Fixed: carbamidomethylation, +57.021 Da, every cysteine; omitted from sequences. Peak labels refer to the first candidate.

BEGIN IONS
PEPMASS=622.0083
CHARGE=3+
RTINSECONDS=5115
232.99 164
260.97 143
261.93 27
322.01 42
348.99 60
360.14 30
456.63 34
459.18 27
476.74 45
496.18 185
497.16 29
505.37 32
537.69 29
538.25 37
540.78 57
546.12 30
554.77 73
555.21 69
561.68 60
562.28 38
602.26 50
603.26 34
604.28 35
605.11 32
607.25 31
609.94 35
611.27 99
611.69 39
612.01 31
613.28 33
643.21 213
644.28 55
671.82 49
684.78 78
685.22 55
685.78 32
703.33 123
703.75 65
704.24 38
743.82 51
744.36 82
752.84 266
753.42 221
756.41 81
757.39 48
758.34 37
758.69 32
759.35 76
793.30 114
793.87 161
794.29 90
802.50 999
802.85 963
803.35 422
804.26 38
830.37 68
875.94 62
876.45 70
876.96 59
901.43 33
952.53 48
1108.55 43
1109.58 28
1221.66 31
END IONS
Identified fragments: 348.99: y3 | 496.18: y4 | 643.21: y5 | 756.41: y6 | 952.53: y8 | 476.74: y8(2+) | 703.33: y12(2+) | 752.84: y13(2+) | 802.50: y14(2+) | 875.94: y15(2+) | 260.97: b2 | 360.14: b3 | 459.18: b4 | 456.63: b8(2+) | 505.37: b9(2+) | 1108.55: b10 | 554.77: b10(2+) | 1221.66: b11 | 611.27: b11(2+) | 684.78: b12(2+) | 232.99: a2 | 744.36: y13-NH3(2+) or y13-H2O(2+) | 497.16: y4 iso1 | 644.28: y5 iso1 | 757.39: y6 iso1 | 1109.58: b10 iso1
Sequences that fit: {"LFVVNTHTPVLFFSSR": "99%"}
PTMs: none
Chemical formula: C89H134N22O22
Monoisotopic mass: 1863.0043 Da
Precursor error: -0.7 ppm
Share of listed intensity explained: 48%
Neutral mass: 1863.003 Da
Order not fixed by the main ion series: N5-T8, S14-R16

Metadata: The biological material was derived from Rhizobium cf. leguminosarum. Sample conditions: material: whole cell lysate; treatment: sulfoquinovose. The protein sample was treated with trypsin for digestion. Recorded with CID fragmentation (instrument: LTQ Orbitrap Elite). The fragment scans are low resolution (about ±0.5 m/z).